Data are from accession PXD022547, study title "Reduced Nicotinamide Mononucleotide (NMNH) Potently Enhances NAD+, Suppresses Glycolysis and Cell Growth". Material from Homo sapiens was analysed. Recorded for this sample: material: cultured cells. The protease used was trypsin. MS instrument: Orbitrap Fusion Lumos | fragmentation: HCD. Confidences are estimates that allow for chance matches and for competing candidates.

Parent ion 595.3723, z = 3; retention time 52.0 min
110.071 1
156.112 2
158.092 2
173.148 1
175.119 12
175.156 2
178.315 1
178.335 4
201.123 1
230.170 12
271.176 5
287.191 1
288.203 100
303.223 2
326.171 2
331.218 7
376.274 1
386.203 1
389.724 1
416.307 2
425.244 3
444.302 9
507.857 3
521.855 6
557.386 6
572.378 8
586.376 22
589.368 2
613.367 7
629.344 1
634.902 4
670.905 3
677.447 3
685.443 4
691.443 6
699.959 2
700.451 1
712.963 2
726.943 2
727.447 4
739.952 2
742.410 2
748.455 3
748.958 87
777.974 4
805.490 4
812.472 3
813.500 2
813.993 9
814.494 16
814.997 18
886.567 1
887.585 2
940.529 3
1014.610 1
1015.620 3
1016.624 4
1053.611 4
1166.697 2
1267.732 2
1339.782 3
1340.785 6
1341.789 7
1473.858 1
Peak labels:
mz,ion
175.119,y1
288.203,y2
613.367,y5
742.410,y6
670.905,y9^2+
727.447,y10^2+
331.218,b1
444.302,b2
557.386,b3
685.443,b4
521.855,b5^2+
586.376,b6^2+
634.902,b7^2+
691.443,b8^2+
748.958,b9^2+
158.092,y1-17
271.176,y2-17
386.203,y3-17
739.952,b9-18^2+
303.223,a1
416.307,a2
589.368,parent-18^3+
326.171,PID internal
230.170,tag ion
Top hit: [+229.1629]-TIIQK[+229.1629]EPIDLR [0.99]
PTMs: a TMT 6/10/11-plex tag on the N-terminus and a TMT 6/10/11-plex tag on K5; Precursor error: -1.3 ppm; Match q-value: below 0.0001; Source protein: Neural cell adhesion molecule L1 (L1CAM, P32004); Observed mass: 1783.095 Da; Order not fixed by the main ion series: none